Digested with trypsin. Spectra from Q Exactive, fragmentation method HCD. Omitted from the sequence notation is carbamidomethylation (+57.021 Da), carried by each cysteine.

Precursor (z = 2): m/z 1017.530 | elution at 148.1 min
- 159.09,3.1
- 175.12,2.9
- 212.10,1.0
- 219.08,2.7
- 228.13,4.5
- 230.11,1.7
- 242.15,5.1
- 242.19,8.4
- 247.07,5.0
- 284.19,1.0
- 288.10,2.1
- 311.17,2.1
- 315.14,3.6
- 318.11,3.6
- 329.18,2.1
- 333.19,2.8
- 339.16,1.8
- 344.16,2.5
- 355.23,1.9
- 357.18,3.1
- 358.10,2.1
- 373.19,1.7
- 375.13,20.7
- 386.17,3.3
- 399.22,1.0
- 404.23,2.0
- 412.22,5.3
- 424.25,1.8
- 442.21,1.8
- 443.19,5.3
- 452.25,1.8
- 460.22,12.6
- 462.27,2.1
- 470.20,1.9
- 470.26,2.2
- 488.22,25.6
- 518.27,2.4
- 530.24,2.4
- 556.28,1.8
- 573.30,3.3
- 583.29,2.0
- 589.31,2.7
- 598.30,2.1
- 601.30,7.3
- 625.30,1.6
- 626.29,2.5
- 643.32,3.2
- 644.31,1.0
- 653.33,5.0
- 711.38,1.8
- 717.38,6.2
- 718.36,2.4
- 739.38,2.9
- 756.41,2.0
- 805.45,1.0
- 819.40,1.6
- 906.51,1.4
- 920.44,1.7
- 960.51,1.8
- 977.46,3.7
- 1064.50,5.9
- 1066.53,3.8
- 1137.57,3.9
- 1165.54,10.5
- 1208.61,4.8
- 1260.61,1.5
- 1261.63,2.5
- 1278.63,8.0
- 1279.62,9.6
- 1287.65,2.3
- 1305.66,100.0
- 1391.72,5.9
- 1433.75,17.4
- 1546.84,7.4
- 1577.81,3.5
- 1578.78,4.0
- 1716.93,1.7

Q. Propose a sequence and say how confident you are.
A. DMAGLLKPAACTMLVSSLR
Match confidence: 99%
Runners-up: none in contention

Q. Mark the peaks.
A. 175.12 -> y1+, 219.08 -> a2+, 242.15 -> int AGL, 242.19 -> int LK, 247.07 -> b2+, 284.19 -> int GLL, 318.11 -> b3+, 355.23 -> int AGLL, 373.19 -> int MAGL, 375.13 -> b4+, 460.22 -> a5+, 462.27 -> y4+, 470.20 -> b5-H2O+, 488.22 -> b5+, 573.30 -> a6+, 583.29 -> b6-H2O+, 601.30 -> b6+, 653.33 -> y12++, 711.38 -> b7-H2O+, 717.38 -> y13++, 805.45 -> y7+, 906.51 -> y8+, 1066.53 -> y9+, 1137.57 -> y10+, 1208.61 -> y11+, 1287.65 -> y12-H2O+, 1305.66 -> y12+, 1433.75 -> y13+, 1546.84 -> y14+, 1716.93 -> y16+
Looks chimeric with: INTQWLLTSGTTEANAWK, charge 2, m/z 1017.52; its peaks: 228.13 -> b2+, 329.18 -> b3+, 333.19 -> y2+, 404.23 -> y3+, 518.27 -> y4+, 589.31 -> y5+, 643.32 -> b5+, 819.40 -> y7+, 920.44 -> y8+, 977.46 -> y9+, 1064.50 -> y10+, 1165.54 -> y11+, 1278.63 -> y12+, 1391.72 -> y13+